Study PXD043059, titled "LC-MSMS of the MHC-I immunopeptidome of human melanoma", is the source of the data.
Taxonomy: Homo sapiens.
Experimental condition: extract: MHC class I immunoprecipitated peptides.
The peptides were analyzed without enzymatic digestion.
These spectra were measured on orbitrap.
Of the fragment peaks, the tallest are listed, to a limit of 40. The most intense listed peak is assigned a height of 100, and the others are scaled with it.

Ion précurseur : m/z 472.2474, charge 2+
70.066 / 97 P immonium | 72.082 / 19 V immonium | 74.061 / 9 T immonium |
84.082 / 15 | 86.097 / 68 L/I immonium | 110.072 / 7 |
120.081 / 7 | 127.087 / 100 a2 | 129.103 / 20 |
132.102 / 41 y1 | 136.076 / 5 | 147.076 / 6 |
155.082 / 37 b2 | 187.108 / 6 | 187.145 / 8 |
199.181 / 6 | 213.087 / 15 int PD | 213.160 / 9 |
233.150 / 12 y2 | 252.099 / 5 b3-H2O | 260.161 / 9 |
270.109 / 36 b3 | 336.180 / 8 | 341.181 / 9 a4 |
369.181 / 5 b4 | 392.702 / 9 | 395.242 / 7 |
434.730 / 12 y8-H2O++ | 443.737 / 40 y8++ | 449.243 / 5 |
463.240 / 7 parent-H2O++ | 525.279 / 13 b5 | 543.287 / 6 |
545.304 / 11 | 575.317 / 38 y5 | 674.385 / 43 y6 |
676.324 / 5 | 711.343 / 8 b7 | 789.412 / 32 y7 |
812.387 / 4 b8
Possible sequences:
  GPDVREGTL [secure, 99%]
PTMs: none | Calculated monoisotopic mass: 942.4771 Da | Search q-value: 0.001 | Protein: P antigen family member 5 (PAGE5, Q96GU1) | Residues: 106-114 | Observed mass: 942.480 Da | Residues whose order the peaks leave open: E6-G7